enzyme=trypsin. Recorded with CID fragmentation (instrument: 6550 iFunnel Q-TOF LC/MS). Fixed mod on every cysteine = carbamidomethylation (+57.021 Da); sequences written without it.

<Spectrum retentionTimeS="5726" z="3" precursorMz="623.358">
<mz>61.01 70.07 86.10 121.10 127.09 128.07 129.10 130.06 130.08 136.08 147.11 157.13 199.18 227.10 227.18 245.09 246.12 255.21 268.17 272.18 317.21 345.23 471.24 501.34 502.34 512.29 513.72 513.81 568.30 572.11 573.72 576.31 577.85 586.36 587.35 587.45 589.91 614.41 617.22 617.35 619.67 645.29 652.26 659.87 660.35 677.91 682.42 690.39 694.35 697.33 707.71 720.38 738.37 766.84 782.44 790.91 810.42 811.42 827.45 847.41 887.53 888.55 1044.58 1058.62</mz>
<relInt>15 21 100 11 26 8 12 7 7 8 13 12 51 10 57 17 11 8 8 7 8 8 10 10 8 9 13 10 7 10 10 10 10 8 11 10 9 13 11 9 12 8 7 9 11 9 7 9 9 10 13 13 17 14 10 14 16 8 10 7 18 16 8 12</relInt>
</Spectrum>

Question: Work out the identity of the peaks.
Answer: 86.10 (imm L/I) | 227.18 (b2) | 199.18 (a2) | 70.07 (imm P) | 887.53 (y8) | 810.42 (b7) | 614.41 (y6) | 147.11 (y1) | 1058.62 (y9) | 129.10 (y1-H2O) | 697.33 (b6) | 227.10 (internal-PE) | 577.85 (y10-NH3^2) | 501.34 (y5) | 471.24 (b4) | 617.35 (precursor-H2O^3) | 690.39 (y12-H2O^2) | 317.21 (y3) | 586.36 (y10^2) | 568.30 (b5)

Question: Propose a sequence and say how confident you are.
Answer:
1. IIEDPEIK[Carbamyl]SWLALGIK | probable